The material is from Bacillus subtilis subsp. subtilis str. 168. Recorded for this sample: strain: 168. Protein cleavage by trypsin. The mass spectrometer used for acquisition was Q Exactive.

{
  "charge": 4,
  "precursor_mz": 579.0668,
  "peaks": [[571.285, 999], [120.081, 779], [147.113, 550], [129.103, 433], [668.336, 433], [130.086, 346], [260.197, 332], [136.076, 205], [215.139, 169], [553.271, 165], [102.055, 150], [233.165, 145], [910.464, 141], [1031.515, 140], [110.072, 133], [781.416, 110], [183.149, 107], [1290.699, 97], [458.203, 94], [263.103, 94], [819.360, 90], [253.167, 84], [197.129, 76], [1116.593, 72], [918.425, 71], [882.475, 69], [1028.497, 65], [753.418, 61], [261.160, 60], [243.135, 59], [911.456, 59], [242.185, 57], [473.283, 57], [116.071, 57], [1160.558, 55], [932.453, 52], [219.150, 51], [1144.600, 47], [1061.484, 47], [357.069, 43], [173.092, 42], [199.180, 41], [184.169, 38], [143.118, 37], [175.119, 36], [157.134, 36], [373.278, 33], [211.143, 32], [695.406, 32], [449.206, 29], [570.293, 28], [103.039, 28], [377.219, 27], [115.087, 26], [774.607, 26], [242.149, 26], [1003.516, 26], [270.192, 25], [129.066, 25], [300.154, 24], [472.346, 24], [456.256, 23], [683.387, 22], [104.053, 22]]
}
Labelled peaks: 147.11 -> y1 +K; 260.20 -> y2 +L; 373.28 -> y3 +I; 472.35 -> y4 +V; 1290.70 -> y11; 270.19 -> b2 +IR; 456.26 -> b4 +EG; 571.29 -> b5 +D; 668.34 -> b6 +P; 781.42 -> b7 +L; 910.46 -> b8 +E; 129.10 -> y1-H2O; 130.09 -> y1-NH3; 242.19 -> y2-H2O; 253.17 -> b2-NH3; 553.27 -> b5-H2O; 183.15 -> internal PL-CO; 211.14 -> internal PL; 215.14 -> internal LE-CO; 233.17 -> internal IF-CO; 243.14 -> internal LE; 261.16 -> internal IF; 102.06 -> imm E; 120.08 -> imm F
Hits:
1. IREGDPLEIFVDRDGEVILK: high, 99%
Mods: none | Chemical formula: C103H169N27O33 | Calculated monoisotopic mass: 2312.2376 Da | Precursor error: +0.2 ppm | Bonds covered: 11 of 19 | Protein match: Stage V sporulation protein T (spoVT, P37554) | Residues: 28-47 | Taxon: Bacillus subtilis | Order taken from the database: I1-R2, E3-G4, F10-E16